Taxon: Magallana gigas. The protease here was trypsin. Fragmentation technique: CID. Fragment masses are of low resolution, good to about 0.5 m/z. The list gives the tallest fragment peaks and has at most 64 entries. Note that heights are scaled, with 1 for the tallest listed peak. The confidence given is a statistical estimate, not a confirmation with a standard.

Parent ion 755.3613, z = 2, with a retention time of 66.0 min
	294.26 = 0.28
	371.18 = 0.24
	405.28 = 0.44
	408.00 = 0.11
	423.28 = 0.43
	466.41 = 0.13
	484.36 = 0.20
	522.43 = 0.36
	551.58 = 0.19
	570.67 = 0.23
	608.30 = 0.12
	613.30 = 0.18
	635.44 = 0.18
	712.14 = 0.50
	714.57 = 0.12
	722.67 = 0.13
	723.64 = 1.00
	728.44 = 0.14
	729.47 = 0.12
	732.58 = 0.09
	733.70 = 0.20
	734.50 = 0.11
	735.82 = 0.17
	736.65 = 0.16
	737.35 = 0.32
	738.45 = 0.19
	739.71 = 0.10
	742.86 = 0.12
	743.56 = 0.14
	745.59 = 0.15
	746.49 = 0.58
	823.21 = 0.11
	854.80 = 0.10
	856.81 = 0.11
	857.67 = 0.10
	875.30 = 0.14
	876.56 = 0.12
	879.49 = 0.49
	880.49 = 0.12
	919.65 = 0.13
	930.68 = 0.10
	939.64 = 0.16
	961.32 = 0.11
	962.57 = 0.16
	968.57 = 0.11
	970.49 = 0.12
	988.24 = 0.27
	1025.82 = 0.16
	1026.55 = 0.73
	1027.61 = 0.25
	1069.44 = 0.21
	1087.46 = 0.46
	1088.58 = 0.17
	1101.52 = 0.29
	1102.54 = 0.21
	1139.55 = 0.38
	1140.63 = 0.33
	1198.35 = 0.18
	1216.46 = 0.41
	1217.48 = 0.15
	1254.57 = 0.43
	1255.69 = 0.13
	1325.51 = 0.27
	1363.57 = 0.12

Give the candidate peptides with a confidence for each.
SPADLM(ox)DELVEFK
Assignment confidence: high

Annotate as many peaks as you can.
| m/z | ion |
|---|---|
| 294.26 | y2 |
| 423.28 | y3 |
| 522.43 | y4 |
| 635.44 | y5 |
| 879.49 | y7 |
| 1026.55 | y8 |
| 1139.55 | y9 |
| 1254.57 | y10 |
| 1325.51 | y11 |
| 712.14 | y12(2+) |
| 371.18 | b4 |
| 484.36 | b5 |
| 875.30 | b8 |
| 1087.46 | b10 |
| 1216.46 | b11 |
| 1363.57 | b12 |
| 405.28 | y3-H2O |
| 613.30 | b6-H2O |
| 728.44 | b7-H2O |
| 970.49 | b9-H2O |
| 1069.44 | b10-H2O |
| 746.49 | prec-H2O(2+) |
| 880.49 | y7 13C |
| 1027.61 | y8 13C |
| 1088.58 | b10 13C |
| 1140.63 | y9 13C |
| 1217.48 | b11 13C |
| 1255.69 | y10 13C |

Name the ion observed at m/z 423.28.
At m/z 423.28 the ion is y3, which denotes the last 3 residues (EFK), charge 1+.